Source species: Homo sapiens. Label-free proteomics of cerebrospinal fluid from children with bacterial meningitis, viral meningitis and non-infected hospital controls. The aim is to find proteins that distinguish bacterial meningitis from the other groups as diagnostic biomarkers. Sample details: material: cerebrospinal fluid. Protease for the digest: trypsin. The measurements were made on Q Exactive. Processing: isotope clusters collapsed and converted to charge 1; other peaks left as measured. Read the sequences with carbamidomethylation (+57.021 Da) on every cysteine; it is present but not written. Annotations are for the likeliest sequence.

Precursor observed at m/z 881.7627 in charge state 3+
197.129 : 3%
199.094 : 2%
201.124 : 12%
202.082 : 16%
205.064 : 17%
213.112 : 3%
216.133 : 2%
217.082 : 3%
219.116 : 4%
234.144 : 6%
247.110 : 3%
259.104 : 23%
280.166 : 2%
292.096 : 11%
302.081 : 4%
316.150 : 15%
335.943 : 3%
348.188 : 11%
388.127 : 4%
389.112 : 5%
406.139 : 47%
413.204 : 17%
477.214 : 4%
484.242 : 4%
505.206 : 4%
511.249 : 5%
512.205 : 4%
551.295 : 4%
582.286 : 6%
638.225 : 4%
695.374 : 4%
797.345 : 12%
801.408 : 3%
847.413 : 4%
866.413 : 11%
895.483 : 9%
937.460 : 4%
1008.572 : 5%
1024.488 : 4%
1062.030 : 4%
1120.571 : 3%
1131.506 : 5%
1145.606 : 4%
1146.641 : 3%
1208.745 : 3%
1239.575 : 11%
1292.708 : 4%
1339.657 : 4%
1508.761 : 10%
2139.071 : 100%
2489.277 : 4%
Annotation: 234.14 is y2 +SK | 348.19 is y3 +N | 511.25 is y4 +Y | 582.29 is y5 +A | 695.37 is y6 +L | 895.48 is y8 +TV | 1008.57 is y9 +L | 1292.71 is y11 +FH | 1508.76 is y13 +SE | 2139.07 is y19 | 202.08 is b2 +NS | 259.10 is b3 +G | 406.14 is b4 +M(+15.99) | 505.21 is b5 +V | 216.13 is y2-H2O | 388.13 is b4-H2O | 389.11 is b4-NH3 | 477.21 is a5 | 197.13 is internal-VP | 201.12 is internal-SL | 205.06 is internal-GM(+15.99) | 217.08 is internal-SE | 219.12 is internal-M(+15.99)V-CO | 247.11 is internal-M(+15.99)V | 292.10 is internal-SGM(+15.99) | 316.15 is internal-SLD | 413.20 is internal-PSLD | 484.24 is internal-PSLDA
Proposed peptides:
  NSGM(+15.99)VPSLDAFSEFHLTVLAYNSK, 99%
Elemental formula: C118H179N29O38S
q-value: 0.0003
Protein: Neural cell adhesion molecule L1-like protein (CHL1, O00533)
Stretches of unproven order: N1-S2, P6-F11, S12-E13, F14-H15, T17-V18, S23-K24